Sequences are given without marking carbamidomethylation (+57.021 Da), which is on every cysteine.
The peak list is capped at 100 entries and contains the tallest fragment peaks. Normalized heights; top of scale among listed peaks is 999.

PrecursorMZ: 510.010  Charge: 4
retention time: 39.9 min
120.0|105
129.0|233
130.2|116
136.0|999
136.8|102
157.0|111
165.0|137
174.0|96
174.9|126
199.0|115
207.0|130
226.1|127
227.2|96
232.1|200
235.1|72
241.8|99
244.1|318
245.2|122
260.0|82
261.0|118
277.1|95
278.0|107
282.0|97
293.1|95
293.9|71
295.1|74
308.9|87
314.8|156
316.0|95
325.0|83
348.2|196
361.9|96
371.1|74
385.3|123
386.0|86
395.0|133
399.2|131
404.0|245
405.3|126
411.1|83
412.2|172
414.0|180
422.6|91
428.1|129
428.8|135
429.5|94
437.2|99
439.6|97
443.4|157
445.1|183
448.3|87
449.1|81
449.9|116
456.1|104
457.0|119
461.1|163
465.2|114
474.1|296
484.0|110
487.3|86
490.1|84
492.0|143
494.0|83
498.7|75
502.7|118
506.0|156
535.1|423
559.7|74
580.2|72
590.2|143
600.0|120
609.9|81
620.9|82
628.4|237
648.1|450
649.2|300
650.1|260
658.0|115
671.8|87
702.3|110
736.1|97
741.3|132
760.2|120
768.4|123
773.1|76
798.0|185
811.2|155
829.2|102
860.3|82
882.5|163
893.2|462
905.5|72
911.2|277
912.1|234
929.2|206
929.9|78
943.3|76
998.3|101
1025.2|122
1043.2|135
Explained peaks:
244.1: y2 +PK
404.0: y3 +C
535.1: y4 +M
648.1: y5 +L
811.2: y6 +Y
882.5: y7 +A
498.7: y8²⁺ +I
414.0: b3 +FEH
741.3: b6 +VDI
371.1: b6²⁺
929.2: b8 +ST
465.2: b8²⁺
386.0: a3 or y3-H2O
120.0: immonium F
136.0: immonium Y
Peptide matches:
1. FEHVDISTIIAYLMCPK - 0.99
PTMs: only the fixed ones
Elemental formula: C93H145N21O26S2
Calculated monoisotopic mass: 2036.0111 Da
Bond coverage: 10 of 16
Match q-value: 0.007
Protein match: FACT complex subunit spt16 (dre4, Q8IRG6)
Protein positions: 160-176
Species: Drosophila melanogaster
Observed mass: 2036.011 Da
Residues the ladder does not order: F1-H3, V4-I6, S7-T8, P16-K17

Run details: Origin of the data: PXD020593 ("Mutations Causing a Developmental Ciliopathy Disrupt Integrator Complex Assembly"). Species listed for the study: Drosophila melanogaster and Homo sapiens. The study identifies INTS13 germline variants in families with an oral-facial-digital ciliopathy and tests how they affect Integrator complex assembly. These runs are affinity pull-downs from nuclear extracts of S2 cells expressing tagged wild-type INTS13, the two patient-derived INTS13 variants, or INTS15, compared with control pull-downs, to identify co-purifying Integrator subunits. Conditions of this sample: strain: S2. The peptides result from digestion with trypsin. Data were collected on Orbitrap Fusion. MS2 resolution: low (0.5 m/z tolerance).